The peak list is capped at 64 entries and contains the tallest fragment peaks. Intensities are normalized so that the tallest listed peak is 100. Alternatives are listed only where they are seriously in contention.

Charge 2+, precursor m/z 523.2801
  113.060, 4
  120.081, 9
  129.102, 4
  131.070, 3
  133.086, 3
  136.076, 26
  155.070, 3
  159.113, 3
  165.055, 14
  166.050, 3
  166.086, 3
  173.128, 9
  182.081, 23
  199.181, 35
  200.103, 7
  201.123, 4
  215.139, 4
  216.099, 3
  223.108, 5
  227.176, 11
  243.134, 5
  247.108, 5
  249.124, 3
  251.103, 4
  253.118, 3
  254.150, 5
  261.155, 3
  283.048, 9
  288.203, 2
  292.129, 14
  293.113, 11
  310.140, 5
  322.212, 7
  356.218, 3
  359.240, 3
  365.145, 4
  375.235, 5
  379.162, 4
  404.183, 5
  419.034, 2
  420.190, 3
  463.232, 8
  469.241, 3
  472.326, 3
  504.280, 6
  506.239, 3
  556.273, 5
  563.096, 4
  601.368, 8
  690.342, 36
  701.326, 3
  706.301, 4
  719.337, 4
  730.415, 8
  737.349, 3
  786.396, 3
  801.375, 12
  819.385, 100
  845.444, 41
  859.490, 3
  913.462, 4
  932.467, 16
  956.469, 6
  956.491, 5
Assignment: LLEGEESRI (80%); else LLEGEESRL (20%)
Measured neutral mass: 1044.546 Da
Explained peaks under the best match:
| m/z | ion |
|---|---|
| 288.203 | y2 |
| 375.235 | y3 |
| 504.280 | y4 |
| 690.342 | y6 |
| 819.385 | y7 |
| 932.467 | y8 |
| 227.176 | b2 |
| 356.218 | b3 |
| 801.375 | y7-H2O |
| 199.181 | a2 |
Probably co-isolated: AQDEEIARL (2+), giving b2 200.103, y3 359.240, y4 472.326, y5 601.368, y6 730.415

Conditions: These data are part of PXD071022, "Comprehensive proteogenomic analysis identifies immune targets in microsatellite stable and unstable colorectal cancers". Source species: Homo sapiens. Sample details: material: primary tumor tissue (colon); clinical group: gastrointestinal stromal tumor; extract: HLA class I peptides (W6/32 immunoprecipitation). No enzymatic digestion preceded the measurement of these peptides. Measurements were performed with Orbitrap Ascend as the instrument.